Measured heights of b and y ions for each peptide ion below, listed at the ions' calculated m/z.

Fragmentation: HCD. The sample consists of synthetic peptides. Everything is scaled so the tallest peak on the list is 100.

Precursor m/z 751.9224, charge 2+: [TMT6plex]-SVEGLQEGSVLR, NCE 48
-----
175.1190 / 100% y(1),
288.2030 / 13% y(2),
317.2022 / 72% b(1),
387.2714 / 5% y(3),
416.2707 / 30% b(2),
531.3250 / 29% y(5),
545.3132 / 37% b(3),
602.3347 / 83% b(4),
660.3675 / 3% y(6),
715.4188 / 33% b(5),
788.4261 / 5% y(7),
843.4774 / 12% b(6),
958.5316 / 8% y(9),
972.5200 / 4% b(7),
1029.5414 / 4% b(8)
-----

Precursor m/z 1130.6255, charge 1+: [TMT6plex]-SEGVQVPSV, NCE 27
-----
302.1711 / 3% y(3),
317.2022 / 1% b(1),
446.2448 / 5% b(2),
503.2663 / 2% b(3),
602.3347 / 11% b(4),
730.3933 / 40% b(5),
829.4617 / 100% b(6),
926.5145 / 1% b(7),
1013.5465 / 2% b(8)
-----

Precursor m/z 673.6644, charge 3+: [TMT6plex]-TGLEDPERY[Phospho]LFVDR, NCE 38
-----
175.1190 / 39% y(1),
290.1459 / 6% y(2),
331.2179 / 5% b(1),
388.2393 / 4% b(2),
389.2143 / 3% y(3),
501.3234 / 6% b(3),
524.7524 / 6% y(7)^2,
536.2827 / 4% y(4),
564.2983 / 2% b(8)^2,
630.3660 / 10% b(4),
637.8001 / 100% y(9)^2,
649.3668 / 3% y(5),
685.8132 / 3% b(9)^2,
695.3135 / 2% y(10)^2,
742.3552 / 4% b(10)^2,
745.3929 / 63% b(5),
815.8894 / 3% b(11)^2,
816.3769 / 3% y(12)^2,
892.3964 / 3% y(6),
922.9371 / 4% b(13)^2
-----

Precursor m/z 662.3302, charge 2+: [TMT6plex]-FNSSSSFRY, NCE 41
-----
182.0812 / 25% y(1),
338.1823 / 14% y(2),
377.2386 / 58% b(1),
485.2507 / 12% y(3),
491.2816 / 62% b(2),
571.7932 / 23% b(8)^2,
572.2827 / 37% y(4),
578.3136 / 72% b(3),
659.3148 / 15% y(5),
665.3456 / 69% b(4),
746.3468 / 17% y(6),
752.3776 / 92% b(5),
833.3788 / 22% y(7),
839.4097 / 100% b(6),
947.4218 / 43% y(8)
-----

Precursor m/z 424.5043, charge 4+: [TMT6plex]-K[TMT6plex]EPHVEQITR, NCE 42
-----
175.1190 / 100% y(1),
276.1666 / 12% y(2),
294.2177 / 28% b(1)^2,
358.7390 / 66% b(2)^2,
389.2507 / 10% y(3),
407.2654 / 46% b(3)^2,
441.7432 / 5% y(7)^2,
475.7948 / 46% b(4)^2,
490.2696 / 4% y(8)^2,
517.3093 / 23% y(4),
646.3519 / 25% y(5),
745.4203 / 10% y(6)
-----

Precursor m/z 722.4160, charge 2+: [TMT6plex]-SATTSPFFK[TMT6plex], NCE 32
-----
317.2022 / 43% b(1),
376.2757 / 79% y(1),
388.2393 / 38% b(2),
489.2870 / 42% b(3),
523.3442 / 33% y(2),
590.3347 / 39% b(4),
670.4125 / 6% y(3),
677.3668 / 87% b(5),
767.4653 / 100% y(4),
854.4974 / 40% y(5),
921.4879 / 23% b(7),
955.5450 / 27% y(6),
1056.5928 / 21% y(7),
1068.5563 / 13% b(8),
1127.6299 / 19% y(8)
-----